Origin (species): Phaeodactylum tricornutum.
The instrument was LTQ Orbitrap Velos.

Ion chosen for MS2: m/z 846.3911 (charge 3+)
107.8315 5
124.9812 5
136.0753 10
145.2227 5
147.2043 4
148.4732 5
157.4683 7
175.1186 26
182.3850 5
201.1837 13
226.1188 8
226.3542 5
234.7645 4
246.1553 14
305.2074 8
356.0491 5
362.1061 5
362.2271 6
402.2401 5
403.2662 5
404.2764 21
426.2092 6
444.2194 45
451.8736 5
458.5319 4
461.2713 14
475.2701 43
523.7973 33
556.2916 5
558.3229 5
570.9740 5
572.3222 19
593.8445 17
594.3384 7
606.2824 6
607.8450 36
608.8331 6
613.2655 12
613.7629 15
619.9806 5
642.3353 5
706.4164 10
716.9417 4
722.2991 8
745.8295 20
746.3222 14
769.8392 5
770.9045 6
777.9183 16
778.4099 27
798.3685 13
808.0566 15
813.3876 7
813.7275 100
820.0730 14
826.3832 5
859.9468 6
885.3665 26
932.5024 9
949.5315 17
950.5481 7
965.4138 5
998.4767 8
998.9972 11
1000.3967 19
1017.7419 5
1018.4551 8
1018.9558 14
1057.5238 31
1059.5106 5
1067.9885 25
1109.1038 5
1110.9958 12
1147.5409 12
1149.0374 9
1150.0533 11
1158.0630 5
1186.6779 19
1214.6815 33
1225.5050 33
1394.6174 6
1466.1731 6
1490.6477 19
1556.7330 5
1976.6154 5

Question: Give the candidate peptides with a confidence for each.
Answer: {"[+304.2054]-VYRPEPPAPQDYYDES[+79.9663]AR": 0.99}

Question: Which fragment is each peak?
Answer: 136.0753 -> immonium Y, 175.1186 -> y1, 226.1188 -> int. PQ, 246.1553 -> y2, 305.2074 -> tag ion, 362.2271 -> b3++, 402.2401 -> b4-NH3++, 404.2764 -> b1, 444.2194 -> y4-H3PO4, 475.2701 -> b5++, 523.7973 -> b6++, 572.3222 -> b7++, 606.2824 -> int. PPAPQD, 607.8450 -> b8++, 613.2655 -> y10-H3PO4++, 613.7629 -> y10-H3PO4++ iso1, 706.4164 -> b3-NH3, 722.2991 -> y6-H3PO4, 745.8295 -> y13-H3PO4++, 746.3222 -> y13-H3PO4++ iso1, 777.9183 -> b11++, 778.4099 -> b11++ iso1, 813.7275 -> prec-H3PO4+++, 885.3665 -> y7-H3PO4, 932.5024 -> b5-NH3, 949.5315 -> b5, 950.5481 -> b5 iso1, 998.4767 -> b14++, 1000.3967 -> y8-H3PO4, 1018.4551 -> y17-H3PO4++, 1018.9558 -> y17-H3PO4++ iso1, 1186.6779 -> a8, 1214.6815 -> b8, 1225.5050 -> y10-H3PO4, 1490.6477 -> y13-H3PO4